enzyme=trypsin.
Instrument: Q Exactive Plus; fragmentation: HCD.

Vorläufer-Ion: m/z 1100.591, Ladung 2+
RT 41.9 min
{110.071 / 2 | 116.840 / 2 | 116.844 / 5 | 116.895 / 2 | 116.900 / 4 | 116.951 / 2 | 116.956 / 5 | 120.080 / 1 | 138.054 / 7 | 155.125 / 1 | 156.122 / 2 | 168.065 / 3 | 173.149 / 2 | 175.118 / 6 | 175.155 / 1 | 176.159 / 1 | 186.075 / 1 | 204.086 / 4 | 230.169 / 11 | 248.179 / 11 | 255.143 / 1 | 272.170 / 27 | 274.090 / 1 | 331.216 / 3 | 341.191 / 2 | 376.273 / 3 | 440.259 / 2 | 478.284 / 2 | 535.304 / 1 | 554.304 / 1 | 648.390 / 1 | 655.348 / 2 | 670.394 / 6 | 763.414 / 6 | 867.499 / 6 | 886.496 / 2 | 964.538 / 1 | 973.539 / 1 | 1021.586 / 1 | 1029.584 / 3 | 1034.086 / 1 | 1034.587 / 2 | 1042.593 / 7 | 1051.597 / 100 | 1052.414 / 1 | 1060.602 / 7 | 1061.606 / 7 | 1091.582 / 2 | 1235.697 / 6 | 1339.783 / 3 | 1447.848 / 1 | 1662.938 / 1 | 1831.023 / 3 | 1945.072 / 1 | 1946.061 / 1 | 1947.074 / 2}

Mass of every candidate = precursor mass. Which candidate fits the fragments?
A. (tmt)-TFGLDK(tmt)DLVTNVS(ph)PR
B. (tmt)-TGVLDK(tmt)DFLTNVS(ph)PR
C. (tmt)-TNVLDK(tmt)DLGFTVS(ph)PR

Result: A, (tmt)-TFGLDK(tmt)DLVTNVS(ph)PR.

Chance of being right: 0.99
Ion assignments: 175.12 (y1 +R), 272.17 (y2 +P), 331.22 (b1 +(tmt)-T), 478.28 (b2 +F), 535.30 (b3 +G), 648.39 (b4 +L), 763.41 (b5 +D), 1235.70 (b7 +K(tmt)D), 1447.85 (b9 +LV), 1662.94 (b11 +TN), 255.14 (y2-NH3), 341.19 (y3-H3PO4), 440.26 (y4-H3PO4), 554.30 (y5-H3PO4), 655.35 (y6-H3PO4), 867.50 (y8-H3PO4), 1339.78 (y10-H3PO4), 670.39 (y10-H3PO4^2), 886.50 (y14-H3PO4^2), 1831.02 (b13-H3PO4), 964.54 (b14-H3PO4^2), 1051.60 (precursor-H3PO4^2), 1091.58 (precursor-H2O^2), 120.08 (immonium F), 230.17 (tag ion)